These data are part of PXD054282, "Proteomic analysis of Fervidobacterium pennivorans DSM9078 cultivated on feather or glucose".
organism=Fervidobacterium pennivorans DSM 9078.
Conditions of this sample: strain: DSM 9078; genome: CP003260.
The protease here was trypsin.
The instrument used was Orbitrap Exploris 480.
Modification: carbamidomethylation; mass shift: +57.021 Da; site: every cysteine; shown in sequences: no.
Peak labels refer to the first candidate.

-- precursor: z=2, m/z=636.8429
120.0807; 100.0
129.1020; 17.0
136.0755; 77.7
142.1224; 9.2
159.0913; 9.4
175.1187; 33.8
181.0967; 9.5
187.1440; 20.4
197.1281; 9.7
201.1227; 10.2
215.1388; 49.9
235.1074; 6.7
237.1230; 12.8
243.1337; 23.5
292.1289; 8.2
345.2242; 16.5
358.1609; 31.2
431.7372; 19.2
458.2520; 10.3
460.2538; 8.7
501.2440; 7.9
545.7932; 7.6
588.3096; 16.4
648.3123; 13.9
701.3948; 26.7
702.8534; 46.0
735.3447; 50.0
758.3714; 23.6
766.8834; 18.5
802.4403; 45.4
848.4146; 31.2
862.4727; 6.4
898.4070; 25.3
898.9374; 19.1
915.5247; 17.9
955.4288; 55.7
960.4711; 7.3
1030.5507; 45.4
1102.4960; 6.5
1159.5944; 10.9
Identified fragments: 175.1187 [y1 +R]; 345.2242 [y3 +LG]; 460.2538 [y4 +D]; 588.3096 [y5 +Q]; 701.3948 [y6 +L]; 802.4403 [y7 +T]; 915.5247 [y8 +L]; 1030.5507 [y9 +D]; 1159.5944 [y10 +E]; 243.1337 [b2 +LE]; 358.1609 [b3 +D]; 215.1388 [a2]
Peptide matches:
- LEDLTLQDLGR, 0.99
Modified residues: none; Chemical formula: C54H93N15O20; Explained intensity: 34%; Bond coverage: 9 of 10; Taxon: Fervidobacterium pennivorans; Neutral mass: 1271.671 Da